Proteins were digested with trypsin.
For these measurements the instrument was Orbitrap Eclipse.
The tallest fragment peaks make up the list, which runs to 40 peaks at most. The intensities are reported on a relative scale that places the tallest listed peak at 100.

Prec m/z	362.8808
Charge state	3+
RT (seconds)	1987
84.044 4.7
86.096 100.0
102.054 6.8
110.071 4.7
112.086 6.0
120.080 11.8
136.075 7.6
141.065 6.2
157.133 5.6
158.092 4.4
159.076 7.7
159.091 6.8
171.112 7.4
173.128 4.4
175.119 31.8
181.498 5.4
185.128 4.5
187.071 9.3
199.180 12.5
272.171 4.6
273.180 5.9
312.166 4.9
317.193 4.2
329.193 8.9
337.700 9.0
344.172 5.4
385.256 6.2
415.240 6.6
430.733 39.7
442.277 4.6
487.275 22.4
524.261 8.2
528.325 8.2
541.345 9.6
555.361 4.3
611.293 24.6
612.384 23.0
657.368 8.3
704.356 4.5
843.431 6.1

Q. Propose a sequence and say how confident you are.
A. LLGEELTRR
Estimated confidence: 0.99
Other contenders: none close

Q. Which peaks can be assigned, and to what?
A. 175.119 [y1] | 273.180 [y4²⁺] | 337.700 [y5²⁺] | 430.733 [y7²⁺] | 487.275 [y8²⁺] | 158.092 [y1-NH3] | 415.240 [y3-NH3] | 528.325 [y4-NH3] | 657.368 [y5-NH3] | 843.431 [y7-NH3] | 199.180 [a2] | 159.076 [int(GE-CO)] | 171.112 [int(LG)] | 187.071 [int(GE)] | 84.044 [imm(E-H2O)] | 86.096 [imm(L/I)] | 102.054 [imm(E)] | 112.086 [imm(R-NH3)]

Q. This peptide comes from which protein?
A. Rhoptry protein ROP9 (ROP9, S8F3X8), residues 213 to 221.

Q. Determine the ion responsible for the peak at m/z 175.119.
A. The ion observed at m/z 175.119 is y1. It represents the last residue (R), charge 1+.

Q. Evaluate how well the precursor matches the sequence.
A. Calc. m/z 362.8804, error +1.2 ppm.